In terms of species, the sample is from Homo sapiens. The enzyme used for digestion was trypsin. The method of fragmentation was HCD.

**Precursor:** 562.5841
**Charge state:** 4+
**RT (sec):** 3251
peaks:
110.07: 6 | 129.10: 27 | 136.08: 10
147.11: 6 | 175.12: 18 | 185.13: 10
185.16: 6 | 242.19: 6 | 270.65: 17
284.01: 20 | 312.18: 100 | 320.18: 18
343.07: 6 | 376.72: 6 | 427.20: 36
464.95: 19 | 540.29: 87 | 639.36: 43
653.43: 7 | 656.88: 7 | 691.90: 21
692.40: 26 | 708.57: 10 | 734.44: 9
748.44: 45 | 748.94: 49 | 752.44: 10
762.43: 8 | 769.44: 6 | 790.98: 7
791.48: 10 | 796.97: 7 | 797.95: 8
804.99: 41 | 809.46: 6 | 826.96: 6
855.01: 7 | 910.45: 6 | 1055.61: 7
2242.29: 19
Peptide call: LALKNIASMVRAGGLLVIDHR 0.99
Modifications: none | Molecular formula: C99H175N31O26S | Calculated monoisotopic mass: 2246.3045 Da | Error: +1.2 ppm | Intensity explained: 73% | Cleavages seen: 10 of 20 | Protein match: Glycine N-methyltransferase (GNMT, Q14749) | Protein positions: 158-178 | Neutral mass: 2246.307 Da | Residues whose order the peaks leave open: L1-A2, L3-I6, S8-G14
Peaks accounted for:
110.07 immonium H
175.12 y1
185.13 b2
242.19 int(LK)
270.65 y4++
312.18 y2
320.18 y5++
376.72 y6++
427.20 y3
540.29 y4
639.36 y5
653.43 b6
691.90 b14++
692.40 b14++ isotope
748.44 b15++
748.94 b15++ isotope
752.44 y6
762.43 y14++
797.95 y15++
804.99 b16++